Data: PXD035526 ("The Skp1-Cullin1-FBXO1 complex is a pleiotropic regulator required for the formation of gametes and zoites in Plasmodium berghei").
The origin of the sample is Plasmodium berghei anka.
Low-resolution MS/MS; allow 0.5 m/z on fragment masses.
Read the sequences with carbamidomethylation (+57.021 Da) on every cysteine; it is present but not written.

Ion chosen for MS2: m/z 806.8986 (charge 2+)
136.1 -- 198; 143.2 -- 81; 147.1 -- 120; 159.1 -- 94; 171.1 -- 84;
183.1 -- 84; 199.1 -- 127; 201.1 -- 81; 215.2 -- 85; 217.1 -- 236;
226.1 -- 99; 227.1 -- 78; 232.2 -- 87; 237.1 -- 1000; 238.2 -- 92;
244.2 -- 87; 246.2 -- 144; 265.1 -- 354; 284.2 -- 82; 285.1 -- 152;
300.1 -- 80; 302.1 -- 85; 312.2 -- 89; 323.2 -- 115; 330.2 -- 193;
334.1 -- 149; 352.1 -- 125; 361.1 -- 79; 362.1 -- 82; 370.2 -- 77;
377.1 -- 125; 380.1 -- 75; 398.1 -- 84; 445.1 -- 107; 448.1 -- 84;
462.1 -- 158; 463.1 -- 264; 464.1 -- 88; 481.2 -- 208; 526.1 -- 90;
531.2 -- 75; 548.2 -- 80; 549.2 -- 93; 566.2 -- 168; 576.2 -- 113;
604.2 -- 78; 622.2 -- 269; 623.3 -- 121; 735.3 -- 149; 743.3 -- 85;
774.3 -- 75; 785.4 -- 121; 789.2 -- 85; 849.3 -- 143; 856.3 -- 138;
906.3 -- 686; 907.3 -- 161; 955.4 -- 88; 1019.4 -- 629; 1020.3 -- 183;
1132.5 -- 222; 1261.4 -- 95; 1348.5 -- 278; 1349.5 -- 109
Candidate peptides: {"TYSEIIGNLCTDVK": 0.99}
Calculated mass: 1611.7814 Da
Backbone bonds with an ion: 12 of 13
Ion assignments: y1 +K 147.1, y2 +V 246.2, y3 +D 361.1, y4 +T 462.1, y5 +C 622.2, y6 +L 735.3, y7 +N 849.3, y8 +G 906.3, y9 +I 1019.4, y10 +I 1132.5, y11 +E 1261.4, y12 +S 1348.5, b2 +TY 265.1, b3 +S 352.1, b4 +E 481.2, y4-17 445.1, y5-18 604.2, b3-18 334.1, b4-18 463.1, b5-18 576.2, a2 237.1, a5 566.2, Y immonium 136.1, b4-18 iso1 464.1, y5 iso1 623.3, y8 iso1 907.3, y9 iso1 1020.3, y12 iso1 1349.5